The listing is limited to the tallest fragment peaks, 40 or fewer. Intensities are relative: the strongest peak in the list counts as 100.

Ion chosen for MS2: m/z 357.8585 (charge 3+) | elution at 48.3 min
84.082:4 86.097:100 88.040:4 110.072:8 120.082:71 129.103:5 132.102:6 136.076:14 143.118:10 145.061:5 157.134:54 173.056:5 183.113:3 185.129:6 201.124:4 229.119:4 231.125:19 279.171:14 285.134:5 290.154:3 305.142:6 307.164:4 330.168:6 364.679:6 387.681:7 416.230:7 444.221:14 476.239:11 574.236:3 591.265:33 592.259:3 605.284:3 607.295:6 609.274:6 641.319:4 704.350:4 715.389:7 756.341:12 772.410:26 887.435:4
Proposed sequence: ALDGGNKHFL
Match confidence: almost certain
Mods: none
Formula: C48H74N14O14
Mass error: +2.6 ppm
Matched intensity: 67%
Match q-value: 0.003
Protein: Melanocyte protein PMEL (PMEL, P40967)
Organism: Homo sapiens
Order not shown by the fragments: A1-L2, G5-K7
Explained peaks: 84.08 imm K-NH3 | 86.10 imm L/I | 88.04 imm D | 110.07 imm H | 120.08 imm F | 132.10 y1+ | 145.06 int(DG-CO) | 157.13 a2+ | 173.06 int(DG) | 185.13 b2+ | 201.12 int(LD-CO) | 229.12 int(LD) | 279.17 y2+ | 285.13 int(HF) | 416.23 y3+ | 444.22 y8++ | 715.39 y6+ | 772.41 y7+ | 887.44 y8+

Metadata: Sample source (organism): Homo sapiens. Conditions of this sample: extract: MHC class I immunoprecipitated peptides. No protease digestion was performed before the peptides were measured. Spectra were acquired on orbitrap.